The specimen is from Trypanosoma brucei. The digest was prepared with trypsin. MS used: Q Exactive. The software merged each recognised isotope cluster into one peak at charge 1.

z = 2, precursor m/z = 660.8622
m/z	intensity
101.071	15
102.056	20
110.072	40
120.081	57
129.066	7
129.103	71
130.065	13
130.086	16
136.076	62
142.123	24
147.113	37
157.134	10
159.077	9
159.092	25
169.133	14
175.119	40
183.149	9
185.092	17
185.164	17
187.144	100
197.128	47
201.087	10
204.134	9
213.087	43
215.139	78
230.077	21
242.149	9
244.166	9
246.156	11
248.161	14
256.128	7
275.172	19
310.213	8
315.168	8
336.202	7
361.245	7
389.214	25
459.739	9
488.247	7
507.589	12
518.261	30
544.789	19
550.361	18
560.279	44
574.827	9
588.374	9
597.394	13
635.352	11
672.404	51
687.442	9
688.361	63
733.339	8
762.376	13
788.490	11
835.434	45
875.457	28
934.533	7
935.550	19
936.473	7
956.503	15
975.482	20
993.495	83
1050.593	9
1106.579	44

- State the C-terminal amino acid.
  Lysine, written K.

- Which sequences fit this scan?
  1. ITIGTFGIENAGK | 99%

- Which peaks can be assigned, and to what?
  - int. AG-CO, 101.071
- Imm-E, 102.056
- Imm-F, 120.081
- int. AG, 129.066
- y1-H2O, 129.103
- y1-NH3, 130.086
- y1, 147.113
- int. GT, 159.077
- a2, 187.144
- b2-H2O, 197.128
- y2, 204.134
- b2, 215.139
- y3, 275.172
- b3-H2O, 310.213
- y4, 389.214
- y9-H2O++, 459.739
- y10-H2O++, 488.247
- y5, 518.261
- y11-H2O++, 544.789
- y7, 688.361
- y8, 835.434
- y9, 936.473
- y10-H2O, 975.482
- y10, 993.495
- y11, 1106.579

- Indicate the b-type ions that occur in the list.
  b2.

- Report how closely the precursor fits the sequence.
  Theory gives m/z 660.8615; the error is then +1.0 ppm.

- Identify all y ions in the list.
  y1, y2, y3, y4, y5, y7, y8, y9, y10 and y11.